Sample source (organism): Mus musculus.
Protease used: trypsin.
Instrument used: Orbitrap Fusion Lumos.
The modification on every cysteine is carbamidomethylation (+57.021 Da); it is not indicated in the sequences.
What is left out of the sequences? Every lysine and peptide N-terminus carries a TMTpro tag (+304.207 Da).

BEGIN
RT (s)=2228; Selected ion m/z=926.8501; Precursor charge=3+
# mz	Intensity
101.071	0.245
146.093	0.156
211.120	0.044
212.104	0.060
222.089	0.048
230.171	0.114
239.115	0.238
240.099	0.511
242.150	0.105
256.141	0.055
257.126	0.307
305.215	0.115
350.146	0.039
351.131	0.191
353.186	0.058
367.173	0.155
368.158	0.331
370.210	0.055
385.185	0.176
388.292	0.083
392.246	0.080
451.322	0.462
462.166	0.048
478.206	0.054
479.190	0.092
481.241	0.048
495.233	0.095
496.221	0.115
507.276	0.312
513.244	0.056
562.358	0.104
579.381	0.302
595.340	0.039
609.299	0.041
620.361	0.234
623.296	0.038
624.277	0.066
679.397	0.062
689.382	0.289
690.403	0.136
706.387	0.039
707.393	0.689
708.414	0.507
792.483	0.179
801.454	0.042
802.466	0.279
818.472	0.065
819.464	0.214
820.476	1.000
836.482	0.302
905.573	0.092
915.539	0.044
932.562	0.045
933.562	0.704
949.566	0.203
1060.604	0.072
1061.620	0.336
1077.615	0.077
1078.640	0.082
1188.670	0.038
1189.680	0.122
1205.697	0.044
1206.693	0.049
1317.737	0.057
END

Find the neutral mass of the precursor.
2777.528 Da, i.e. (m/z − 1.00728) × 3.

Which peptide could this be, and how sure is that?
SDLSLIQQQQQQQLQEQK
How sure: 99%
Lower-ranked matches: none close

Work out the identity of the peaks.
101.071 (immonium Q), 242.150 (int IQ), 257.126 (int QQ), 305.215 (intact tag), 370.210 (int IQQ), 385.185 (int QQQ), 392.246 (b1), 451.322 (y1), 507.276 (b2), 513.244 (int QQQQ), 562.358 (y2-NH3), 579.381 (y2), 620.361 (b3), 679.397 (a4), 689.382 (b4-H2O), 707.393 (b4), 792.483 (a5), 802.466 (b5-H2O), 818.472 (y4-H2O), 819.464 (y4-NH3), 820.476 (b5), 836.482 (y4), 905.573 (a6), 933.562 (b6), 949.566 (y5), 1060.604 (y6-NH3), 1061.620 (b7), 1188.670 (y7-NH3), 1189.680 (b8), 1205.697 (y7), 1206.693 (y7+i), 1317.737 (b9)

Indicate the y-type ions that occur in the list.
y1, y2, y4, y5 and y7.